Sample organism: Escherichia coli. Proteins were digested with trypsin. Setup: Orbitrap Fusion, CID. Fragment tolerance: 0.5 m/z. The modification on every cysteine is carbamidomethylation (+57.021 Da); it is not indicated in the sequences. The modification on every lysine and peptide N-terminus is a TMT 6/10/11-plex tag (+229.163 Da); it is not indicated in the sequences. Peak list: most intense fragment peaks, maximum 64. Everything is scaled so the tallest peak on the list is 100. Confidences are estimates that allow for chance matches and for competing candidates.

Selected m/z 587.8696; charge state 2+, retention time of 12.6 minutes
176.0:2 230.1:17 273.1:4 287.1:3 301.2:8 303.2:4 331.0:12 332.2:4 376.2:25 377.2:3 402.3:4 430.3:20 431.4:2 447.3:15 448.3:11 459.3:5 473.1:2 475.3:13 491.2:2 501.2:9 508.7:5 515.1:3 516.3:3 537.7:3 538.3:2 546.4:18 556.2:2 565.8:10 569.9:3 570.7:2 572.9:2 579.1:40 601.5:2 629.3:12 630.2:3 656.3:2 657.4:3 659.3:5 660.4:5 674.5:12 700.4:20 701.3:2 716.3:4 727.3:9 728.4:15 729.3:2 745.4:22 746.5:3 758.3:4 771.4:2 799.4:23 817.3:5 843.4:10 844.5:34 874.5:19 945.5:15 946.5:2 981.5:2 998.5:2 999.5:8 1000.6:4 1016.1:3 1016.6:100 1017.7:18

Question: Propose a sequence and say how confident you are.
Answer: AEAQAVK
Conf.: confident, 99%

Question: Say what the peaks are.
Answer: 273.1 = a(1)+, 301.2 = b(1)+, 376.2 = y(1)+, 377.2 = y(1)+ 13C, 402.3 = a(2)+, 430.3 = b(2)+, 431.4 = b(2)+ 13C, 475.3 = y(2)+, 501.2 = b(3)+, 546.4 = y(3)+, 579.1 = precursor-H2O++, 629.3 = b(4)+, 630.2 = b(4)+ 13C, 656.3 = y(4)-H2O+, 657.4 = y(4)-NH3+, 674.5 = y(4)+, 700.4 = b(5)+, 701.3 = b(5)+ 13C, 728.4 = y(5)-NH3+, 729.3 = y(5)-NH3+ 13C, 745.4 = y(5)+, 746.5 = y(5)+ 13C, 771.4 = a(6)+, 799.4 = b(6)+, 874.5 = y(6)+